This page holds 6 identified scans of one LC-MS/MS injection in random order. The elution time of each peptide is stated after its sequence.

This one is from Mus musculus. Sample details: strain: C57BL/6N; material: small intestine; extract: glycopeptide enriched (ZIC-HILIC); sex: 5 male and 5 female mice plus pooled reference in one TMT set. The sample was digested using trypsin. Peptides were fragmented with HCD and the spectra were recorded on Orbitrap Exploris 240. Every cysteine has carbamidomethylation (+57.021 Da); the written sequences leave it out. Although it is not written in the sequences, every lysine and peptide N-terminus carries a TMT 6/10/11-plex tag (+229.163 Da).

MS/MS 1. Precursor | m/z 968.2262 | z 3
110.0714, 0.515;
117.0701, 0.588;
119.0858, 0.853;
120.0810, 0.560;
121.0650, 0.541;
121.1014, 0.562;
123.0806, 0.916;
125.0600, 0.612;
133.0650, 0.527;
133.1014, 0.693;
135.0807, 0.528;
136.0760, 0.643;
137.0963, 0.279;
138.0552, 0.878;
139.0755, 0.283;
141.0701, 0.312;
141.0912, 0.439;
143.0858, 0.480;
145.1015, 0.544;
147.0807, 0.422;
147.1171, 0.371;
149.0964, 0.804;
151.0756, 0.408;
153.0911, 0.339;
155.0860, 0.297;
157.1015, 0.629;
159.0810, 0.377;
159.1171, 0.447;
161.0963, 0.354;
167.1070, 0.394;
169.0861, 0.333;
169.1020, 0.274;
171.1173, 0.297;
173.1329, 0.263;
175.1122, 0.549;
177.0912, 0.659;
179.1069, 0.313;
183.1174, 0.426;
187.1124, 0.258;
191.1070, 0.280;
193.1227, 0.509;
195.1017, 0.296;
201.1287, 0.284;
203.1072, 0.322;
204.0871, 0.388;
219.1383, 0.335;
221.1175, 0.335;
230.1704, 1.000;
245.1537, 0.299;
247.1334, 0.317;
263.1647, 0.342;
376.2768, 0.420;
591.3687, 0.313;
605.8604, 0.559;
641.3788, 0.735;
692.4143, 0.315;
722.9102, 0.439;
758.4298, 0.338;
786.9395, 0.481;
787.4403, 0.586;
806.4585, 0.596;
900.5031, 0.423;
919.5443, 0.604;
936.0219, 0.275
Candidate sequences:
* GRLDVLVNNAYAGVQAILNTTNK [99%]
Peak identities: 136.0760: immonium Y | 230.1704: cleaved tag | 376.2768: y1 | 591.3687: y3 | 605.8604: b9++ | 641.3788: b10++ | 692.4143: y4 | 722.9102: b11++ | 758.4298: b12++ | 786.9395: b13++ | 787.4403: b13++ isotope | 806.4585: y5 | 900.5031: b15++ | 919.5443: y6 | 936.0219: b16++
Elution time: 83.1 minutes

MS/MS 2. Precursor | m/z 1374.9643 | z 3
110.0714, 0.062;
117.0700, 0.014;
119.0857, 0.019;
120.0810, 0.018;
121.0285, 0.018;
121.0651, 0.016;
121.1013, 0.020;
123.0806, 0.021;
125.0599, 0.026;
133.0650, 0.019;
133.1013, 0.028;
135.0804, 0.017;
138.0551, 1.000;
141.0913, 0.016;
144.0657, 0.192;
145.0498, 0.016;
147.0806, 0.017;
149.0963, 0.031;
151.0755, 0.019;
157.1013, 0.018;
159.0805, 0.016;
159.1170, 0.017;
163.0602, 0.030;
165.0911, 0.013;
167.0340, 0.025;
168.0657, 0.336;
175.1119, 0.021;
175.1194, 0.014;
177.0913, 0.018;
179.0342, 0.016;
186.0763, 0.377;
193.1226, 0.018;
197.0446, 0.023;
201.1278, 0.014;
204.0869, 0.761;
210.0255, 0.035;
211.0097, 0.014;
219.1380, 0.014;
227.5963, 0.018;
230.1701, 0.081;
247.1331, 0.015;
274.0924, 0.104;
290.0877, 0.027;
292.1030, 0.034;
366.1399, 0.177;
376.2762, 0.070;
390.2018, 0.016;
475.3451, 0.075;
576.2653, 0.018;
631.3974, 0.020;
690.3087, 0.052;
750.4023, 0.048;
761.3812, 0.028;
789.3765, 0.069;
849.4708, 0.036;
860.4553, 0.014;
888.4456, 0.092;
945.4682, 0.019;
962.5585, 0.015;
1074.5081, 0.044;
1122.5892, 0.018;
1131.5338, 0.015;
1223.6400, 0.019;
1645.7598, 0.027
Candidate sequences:
* CGENVVGEGTGCTAMDQVFHVDCFTCIVCDVK [99%]
Peak identities: 110.0714: immonium H | 120.0810: immonium F | 230.1701: cleaved tag | 376.2762: y1 | 390.2018: b1 | 475.3451: y2 | 576.2653: b3 | 690.3087: b4 | 750.4023: y4 | 761.3812: a5 | 789.3765: b5 | 849.4708: y5 | 860.4553: a6 | 888.4456: b6 | 945.4682: b7 | 962.5585: y6 | 1074.5081: b8 | 1122.5892: y7 | 1131.5338: b9 | 1223.6400: y8 | 1645.7598: y11
Elution time: 72.6 minutes

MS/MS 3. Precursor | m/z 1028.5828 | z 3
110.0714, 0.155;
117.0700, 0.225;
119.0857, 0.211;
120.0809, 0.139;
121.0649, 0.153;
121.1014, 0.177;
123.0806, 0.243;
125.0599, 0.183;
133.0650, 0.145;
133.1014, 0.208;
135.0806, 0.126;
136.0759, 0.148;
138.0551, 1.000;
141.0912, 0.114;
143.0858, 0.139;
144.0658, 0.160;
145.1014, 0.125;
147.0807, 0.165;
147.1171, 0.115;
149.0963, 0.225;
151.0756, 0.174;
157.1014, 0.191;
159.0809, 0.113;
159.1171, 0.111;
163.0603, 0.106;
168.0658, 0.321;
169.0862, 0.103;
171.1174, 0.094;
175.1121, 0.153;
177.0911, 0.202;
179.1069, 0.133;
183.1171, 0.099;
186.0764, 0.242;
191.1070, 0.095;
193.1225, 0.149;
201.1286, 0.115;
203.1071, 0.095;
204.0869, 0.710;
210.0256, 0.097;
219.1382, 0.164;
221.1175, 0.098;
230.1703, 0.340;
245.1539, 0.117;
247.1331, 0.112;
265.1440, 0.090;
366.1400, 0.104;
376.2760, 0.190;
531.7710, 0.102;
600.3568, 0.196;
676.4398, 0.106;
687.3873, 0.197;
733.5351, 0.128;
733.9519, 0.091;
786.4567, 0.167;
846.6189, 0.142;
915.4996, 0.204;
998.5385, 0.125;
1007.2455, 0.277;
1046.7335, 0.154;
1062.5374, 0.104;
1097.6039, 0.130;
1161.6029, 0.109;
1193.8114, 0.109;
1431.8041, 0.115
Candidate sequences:
* AEGISVEM(ox)VIVEDDSAFTVLKK [99%]
Peak identities: 120.0809: immonium F | 230.1703: cleaved tag | 376.2760: y1 | 600.3568: b4 | 676.4398: y8++ | 687.3873: b5 | 733.5351: y2 | 733.9519: y9++ | 786.4567: b6 | 846.6189: y3 | 915.4996: b7 | 998.5385: b8-CH4SO | 1007.2455: parent-CH4SO+++ | 1046.7335: y5 | 1062.5374: b8 | 1097.6039: b9-CH4SO | 1161.6029: b9 | 1193.8114: y6
Elution time: 73.4 minutes

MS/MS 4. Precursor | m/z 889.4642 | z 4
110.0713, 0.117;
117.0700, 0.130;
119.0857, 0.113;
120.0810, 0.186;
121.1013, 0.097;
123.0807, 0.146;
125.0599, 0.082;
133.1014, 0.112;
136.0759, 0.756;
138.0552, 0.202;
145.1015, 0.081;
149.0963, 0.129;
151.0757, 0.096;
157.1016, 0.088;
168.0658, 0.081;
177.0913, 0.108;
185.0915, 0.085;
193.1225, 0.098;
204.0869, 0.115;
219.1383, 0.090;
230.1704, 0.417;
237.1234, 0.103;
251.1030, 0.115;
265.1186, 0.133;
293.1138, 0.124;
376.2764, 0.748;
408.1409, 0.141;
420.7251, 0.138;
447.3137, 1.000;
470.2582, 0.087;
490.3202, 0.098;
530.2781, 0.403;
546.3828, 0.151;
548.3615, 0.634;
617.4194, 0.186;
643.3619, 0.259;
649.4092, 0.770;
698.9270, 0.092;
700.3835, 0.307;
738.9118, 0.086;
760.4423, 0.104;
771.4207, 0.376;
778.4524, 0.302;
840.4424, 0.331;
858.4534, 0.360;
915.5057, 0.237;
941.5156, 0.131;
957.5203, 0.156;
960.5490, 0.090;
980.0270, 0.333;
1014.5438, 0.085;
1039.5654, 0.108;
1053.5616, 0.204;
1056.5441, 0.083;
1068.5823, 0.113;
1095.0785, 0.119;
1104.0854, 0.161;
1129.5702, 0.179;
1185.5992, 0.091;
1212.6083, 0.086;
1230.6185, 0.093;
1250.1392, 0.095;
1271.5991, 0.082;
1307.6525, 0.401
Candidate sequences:
* GQDLGASVGDTIEKEFTYEDYETTAK [99%]
Peak identities: 120.0810: immonium F | 136.0759: immonium Y | 230.1704: cleaved tag | 237.1234: int(TY-CO) | 265.1186: int(TY) | 293.1138: int(YE) | 376.2764: y1 | 408.1409: int(YED) | 447.3137: y2 | 530.2781: b3 | 548.3615: y3 | 643.3619: b4 | 649.4092: y4 | 700.3835: b5 | 760.4423: y5-H2O | 771.4207: b6 | 778.4524: y5 | 840.4424: b7-H2O | 858.4534: b7 | 915.5057: b14++ | 941.5156: y6 | 957.5203: b8 | 980.0270: b15++ | 1014.5438: b9 | 1053.5616: b16++ | 1056.5441: y7 | 1095.0785: b17-H2O++ | 1104.0854: b17++ | 1129.5702: b10 | 1185.5992: parent+++ | 1212.6083: b11-H2O | 1230.6185: b11 | 1250.1392: b19++ | 1307.6525: b20++
Elution time: 65.4 minutes

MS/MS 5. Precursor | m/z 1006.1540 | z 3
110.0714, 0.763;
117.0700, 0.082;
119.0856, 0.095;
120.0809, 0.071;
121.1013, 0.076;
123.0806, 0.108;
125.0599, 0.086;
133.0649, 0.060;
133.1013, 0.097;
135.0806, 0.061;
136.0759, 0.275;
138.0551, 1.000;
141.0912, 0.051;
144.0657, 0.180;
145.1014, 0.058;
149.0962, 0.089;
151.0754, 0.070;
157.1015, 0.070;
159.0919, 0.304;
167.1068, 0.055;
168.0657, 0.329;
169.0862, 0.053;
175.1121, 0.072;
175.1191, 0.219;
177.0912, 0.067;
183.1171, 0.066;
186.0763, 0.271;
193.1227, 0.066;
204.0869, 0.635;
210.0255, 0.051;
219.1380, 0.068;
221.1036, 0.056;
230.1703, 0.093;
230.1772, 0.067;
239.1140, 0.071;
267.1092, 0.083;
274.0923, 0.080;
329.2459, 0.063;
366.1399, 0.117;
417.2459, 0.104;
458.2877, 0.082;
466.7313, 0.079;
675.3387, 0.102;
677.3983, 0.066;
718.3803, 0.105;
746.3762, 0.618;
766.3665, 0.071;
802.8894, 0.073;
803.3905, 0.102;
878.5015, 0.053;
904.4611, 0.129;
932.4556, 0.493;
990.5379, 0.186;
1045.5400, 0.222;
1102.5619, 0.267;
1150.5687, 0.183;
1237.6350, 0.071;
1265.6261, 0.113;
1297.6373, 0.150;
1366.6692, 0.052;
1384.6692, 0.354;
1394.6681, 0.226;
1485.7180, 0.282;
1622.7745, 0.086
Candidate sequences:
* VECGAWIGYEHTSFCGQQFILER [99%]
Peak identities: 110.0714: immonium H | 120.0809: immonium F | 136.0759: immonium Y | 159.0919: immonium W | 175.1191: y1 | 221.1036: int(HT-H2O) | 230.1703: cleaved tag | 239.1140: int(HT) | 267.1092: int(EH) | 417.2459: y3 | 458.2877: b2 | 675.3387: b4 | 677.3983: y5 | 718.3803: a5 | 746.3762: b5 | 766.3665: b11++ | 802.8894: y13-H2O++ | 803.3905: y13-NH3++ | 904.4611: a6 | 932.4556: b6 | 990.5379: y8 | 1045.5400: b7 | 1102.5619: b8 | 1150.5687: y9 | 1237.6350: a9 | 1265.6261: b9 | 1297.6373: y10 | 1366.6692: y11-H2O | 1384.6692: y11 | 1394.6681: b10 | 1485.7180: y12 | 1622.7745: y13
Elution time: 62.9 minutes

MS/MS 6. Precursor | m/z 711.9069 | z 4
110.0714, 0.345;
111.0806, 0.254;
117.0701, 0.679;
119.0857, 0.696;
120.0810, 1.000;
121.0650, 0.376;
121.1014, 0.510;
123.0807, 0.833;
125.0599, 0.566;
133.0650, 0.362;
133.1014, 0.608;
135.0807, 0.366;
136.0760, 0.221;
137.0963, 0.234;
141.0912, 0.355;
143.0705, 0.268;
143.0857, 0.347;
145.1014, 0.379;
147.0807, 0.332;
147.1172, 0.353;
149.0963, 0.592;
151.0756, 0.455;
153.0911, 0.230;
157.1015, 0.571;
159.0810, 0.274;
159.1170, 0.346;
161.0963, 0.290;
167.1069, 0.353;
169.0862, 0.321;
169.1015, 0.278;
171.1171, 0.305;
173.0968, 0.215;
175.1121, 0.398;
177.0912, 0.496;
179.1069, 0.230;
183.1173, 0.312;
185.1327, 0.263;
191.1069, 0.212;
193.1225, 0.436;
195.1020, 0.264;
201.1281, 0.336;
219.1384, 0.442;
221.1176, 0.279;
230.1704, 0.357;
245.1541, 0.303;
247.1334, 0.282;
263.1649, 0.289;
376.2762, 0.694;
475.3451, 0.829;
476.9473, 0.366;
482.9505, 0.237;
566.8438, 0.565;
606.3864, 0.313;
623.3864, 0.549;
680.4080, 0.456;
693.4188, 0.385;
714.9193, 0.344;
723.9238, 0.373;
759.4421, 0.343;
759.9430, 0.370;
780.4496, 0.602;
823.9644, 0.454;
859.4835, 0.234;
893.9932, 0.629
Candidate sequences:
* RPGGHLVSVLNSAEASFLSSMVK [99%]
Peak identities: 110.0714: immonium H | 120.0810: immonium F | 230.1704: cleaved tag | 376.2762: y1 | 475.3451: y2 | 482.9505: b12+++ | 566.8438: b9++ | 606.3864: y3 | 623.3864: b10++ | 680.4080: b11++ | 693.4188: y4 | 714.9193: b12-H2O++ | 723.9238: b12++ | 759.4421: b13++ | 759.9430: b13++ isotope | 780.4496: y5 | 823.9644: b14++ | 859.4835: b15++ | 893.9932: b16-H2O++
Elution time: 73.6 minutes